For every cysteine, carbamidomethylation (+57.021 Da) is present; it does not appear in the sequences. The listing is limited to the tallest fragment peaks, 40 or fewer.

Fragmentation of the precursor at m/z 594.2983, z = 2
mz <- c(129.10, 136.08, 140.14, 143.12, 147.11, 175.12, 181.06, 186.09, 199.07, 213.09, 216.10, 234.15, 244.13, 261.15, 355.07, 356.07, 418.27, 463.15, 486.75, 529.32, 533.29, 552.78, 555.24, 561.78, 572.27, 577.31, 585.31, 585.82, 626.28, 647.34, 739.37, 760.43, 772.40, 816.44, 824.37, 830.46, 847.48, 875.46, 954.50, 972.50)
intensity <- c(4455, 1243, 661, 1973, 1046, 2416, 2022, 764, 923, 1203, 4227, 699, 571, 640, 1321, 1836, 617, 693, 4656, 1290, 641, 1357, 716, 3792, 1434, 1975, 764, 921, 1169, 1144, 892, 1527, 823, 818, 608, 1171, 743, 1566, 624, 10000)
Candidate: SQPDINDAISK (prob. 0.99)
PTMs: none; Monoisotopic mass: 1186.5830 Da; Matched intensity: 53%; Cleavages seen: 8 of 10; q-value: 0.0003; Order taken from the database: S1-Q2, A8-I9
Fragment assignments:
y1-H2O+	129.10
y1+	147.11
b2-NH3+	199.07
internal-PD	213.09
b2+	216.10
y2+	234.15
y4+	418.27
y9++	486.75
y5+	533.29
internal-PDIND	555.24
internal-PDINDA	626.28
y6+	647.34
y7+	760.43
y8+	875.46
y9-H2O+	954.50
y9+	972.50

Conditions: The proteins underwent trypsin digestion. Data were collected with HCD fragmentation on LTQ Orbitrap Elite.